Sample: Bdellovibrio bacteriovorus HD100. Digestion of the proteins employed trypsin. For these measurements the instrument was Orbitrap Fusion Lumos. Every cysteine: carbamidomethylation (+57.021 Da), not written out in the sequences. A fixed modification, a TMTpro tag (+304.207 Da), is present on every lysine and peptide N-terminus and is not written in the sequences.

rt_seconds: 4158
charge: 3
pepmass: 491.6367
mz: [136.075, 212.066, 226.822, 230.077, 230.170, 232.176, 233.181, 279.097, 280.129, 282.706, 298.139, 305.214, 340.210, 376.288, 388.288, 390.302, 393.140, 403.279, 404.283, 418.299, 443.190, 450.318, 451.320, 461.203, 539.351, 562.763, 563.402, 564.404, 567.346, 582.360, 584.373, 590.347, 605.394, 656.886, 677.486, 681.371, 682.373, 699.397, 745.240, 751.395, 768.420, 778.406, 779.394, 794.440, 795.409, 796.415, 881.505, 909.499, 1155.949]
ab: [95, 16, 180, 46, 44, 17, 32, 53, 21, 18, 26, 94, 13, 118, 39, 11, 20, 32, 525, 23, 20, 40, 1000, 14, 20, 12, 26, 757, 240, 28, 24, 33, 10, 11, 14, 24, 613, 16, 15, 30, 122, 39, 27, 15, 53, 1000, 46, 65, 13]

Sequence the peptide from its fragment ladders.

Precursor m/z 491.6367, charge 3+, neutral mass 1471.888 Da.

y series read C-terminus first; origin at water plus a proton (19.018):
y1 451.320: +432.302 = K(+304.21)
y2 564.404: +113.084 = L/I
y3 677.486: +113.082 = L/I
Mass difference, last y ion to MH+: 795.41 = unidentified residues

For the b series, read from the N-terminus and start from a proton (1.007):
b1 404.283: +403.276 = V with the terminal +304.21
b2 567.346: +163.063 = Y
b3 682.373: +115.027 = D
b4 796.415: +114.042 = N
b5 909.499: +113.084 = L/I
Going from the last b ion to the whole peptide (MH+ minus water): 545.39 = a gap that may be K(+304.21) + L/I (this step gives no order)

Result: VYDNILK, 1471.890 Da (calculated). Caveat: nothing in these steps tells L from I.

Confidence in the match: fairly high
Assignments: {"136.075": "immonium Y", "230.077": "int. DN", "279.097": "int. YD", "282.706": "y2++", "305.214": "tag ion", "376.288": "a1", "393.140": "int. YDN", "404.283": "b1", "451.320": "y1", "539.351": "a2", "564.404": "y2", "567.346": "b2", "677.486": "y3", "682.373": "b3", "768.420": "a4", "778.406": "b4-H2O", "779.394": "b4-NH3", "796.415": "b4", "881.505": "a5", "909.499": "b5"}